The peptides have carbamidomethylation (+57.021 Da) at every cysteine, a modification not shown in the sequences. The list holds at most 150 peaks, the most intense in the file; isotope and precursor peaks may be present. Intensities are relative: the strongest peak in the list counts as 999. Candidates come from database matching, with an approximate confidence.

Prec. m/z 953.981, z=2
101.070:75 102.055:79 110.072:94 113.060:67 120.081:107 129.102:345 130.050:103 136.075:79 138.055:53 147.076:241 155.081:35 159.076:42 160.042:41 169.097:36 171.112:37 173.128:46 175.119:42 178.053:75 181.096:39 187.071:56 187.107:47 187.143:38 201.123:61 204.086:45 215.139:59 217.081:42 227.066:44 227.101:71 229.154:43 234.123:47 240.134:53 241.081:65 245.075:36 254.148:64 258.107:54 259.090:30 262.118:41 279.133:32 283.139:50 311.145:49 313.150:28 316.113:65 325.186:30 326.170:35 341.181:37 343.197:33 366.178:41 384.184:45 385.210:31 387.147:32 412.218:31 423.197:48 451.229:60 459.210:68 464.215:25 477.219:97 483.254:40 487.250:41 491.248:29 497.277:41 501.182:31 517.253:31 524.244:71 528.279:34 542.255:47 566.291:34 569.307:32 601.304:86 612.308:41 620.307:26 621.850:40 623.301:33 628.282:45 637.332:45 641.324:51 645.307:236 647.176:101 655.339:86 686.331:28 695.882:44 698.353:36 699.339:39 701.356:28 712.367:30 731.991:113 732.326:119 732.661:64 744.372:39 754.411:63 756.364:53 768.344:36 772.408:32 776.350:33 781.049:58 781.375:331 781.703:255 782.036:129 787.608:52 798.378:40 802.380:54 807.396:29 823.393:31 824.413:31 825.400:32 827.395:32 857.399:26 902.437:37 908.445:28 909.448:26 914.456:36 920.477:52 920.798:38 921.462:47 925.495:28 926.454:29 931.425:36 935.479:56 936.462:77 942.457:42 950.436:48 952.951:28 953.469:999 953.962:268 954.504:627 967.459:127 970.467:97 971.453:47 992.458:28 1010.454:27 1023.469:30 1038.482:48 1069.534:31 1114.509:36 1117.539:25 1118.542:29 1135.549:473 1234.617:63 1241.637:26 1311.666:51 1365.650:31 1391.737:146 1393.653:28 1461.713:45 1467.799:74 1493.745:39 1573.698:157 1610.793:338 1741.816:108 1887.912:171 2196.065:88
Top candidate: LSAAATSAVPAPNHQPEVF - 0.90
Modifications: none
Calculated mass: 1905.9585 Da
Matched intensity: 14%
From protein: Aldehyde dehydrogenase, mitochondrial (Aldh2, P47738)
Protein positions: 19-37
Protein's organism: Mus musculus
Observed mass: 1905.947 Da
Residues whose order the peaks leave open: L1-S2, T6-A8, P10-A11, P12-N13, H14-Q15, P16-F19
Peak assignments: imm Q 101.070, imm E 102.055, imm H 110.072, imm F 120.081, a2 173.128, b2 201.123, b3-H2O 254.148, b4-H2O 325.186, b4 343.197, y4 491.248, b8-H2O 655.339, b9-H2O 754.411, y6 756.364, y8-NH3 950.436, y8 967.459, y10-H2O 1117.539, y10-H2O+i 1118.542, y10 1135.549, y11 1234.617, y14 1493.745

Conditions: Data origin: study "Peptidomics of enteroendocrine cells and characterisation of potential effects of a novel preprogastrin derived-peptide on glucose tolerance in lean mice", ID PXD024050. The biological material was derived from Mus musculus. There was no protease digestion in this experiment. Which instrument? Q Exactive.